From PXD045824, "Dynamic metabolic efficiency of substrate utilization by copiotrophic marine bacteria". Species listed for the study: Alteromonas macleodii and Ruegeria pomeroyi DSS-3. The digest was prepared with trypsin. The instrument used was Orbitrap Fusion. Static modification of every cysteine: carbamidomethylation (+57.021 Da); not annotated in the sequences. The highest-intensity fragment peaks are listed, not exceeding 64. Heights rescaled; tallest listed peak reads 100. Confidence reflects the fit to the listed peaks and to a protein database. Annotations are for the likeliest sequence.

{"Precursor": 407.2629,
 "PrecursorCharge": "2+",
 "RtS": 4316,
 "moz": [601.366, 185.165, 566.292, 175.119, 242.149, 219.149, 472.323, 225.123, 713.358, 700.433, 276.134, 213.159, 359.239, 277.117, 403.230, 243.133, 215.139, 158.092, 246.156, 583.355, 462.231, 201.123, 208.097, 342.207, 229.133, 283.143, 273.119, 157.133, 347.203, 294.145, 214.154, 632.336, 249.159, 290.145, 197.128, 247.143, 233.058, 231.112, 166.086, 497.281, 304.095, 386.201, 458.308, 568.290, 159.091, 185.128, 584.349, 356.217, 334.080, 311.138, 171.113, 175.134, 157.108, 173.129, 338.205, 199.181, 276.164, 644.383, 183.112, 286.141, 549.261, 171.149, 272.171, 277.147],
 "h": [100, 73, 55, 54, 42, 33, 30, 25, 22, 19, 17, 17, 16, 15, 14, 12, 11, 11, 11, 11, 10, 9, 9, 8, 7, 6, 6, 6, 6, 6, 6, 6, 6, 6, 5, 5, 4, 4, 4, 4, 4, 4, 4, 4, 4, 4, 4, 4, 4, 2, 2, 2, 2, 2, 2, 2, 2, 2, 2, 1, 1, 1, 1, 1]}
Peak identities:
- y1-H2O, 157.108
- int IA-CO, 157.133
- y1-NH3, 158.092
- y1, 175.119
- int IA, 185.128
- a2, 185.165
- b2, 213.159
- int EL-CO, 215.139
- int EL-H2O, 225.123
- int EL, 243.133
- y2, 246.156
- int ELI-H2O, 338.205
- int ELI, 356.217
- y3, 359.239
- y4, 472.323
- y5-H2O, 583.355
- y5, 601.366
- y6, 700.433
Leading candidate: LVELIAR (secure)
Modifications: none | Monoisotopic mass: 812.5120 Da | Precursor error: -0.9 ppm | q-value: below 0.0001 | Neutral mass: 812.511 Da | Order not shown by the fragments: none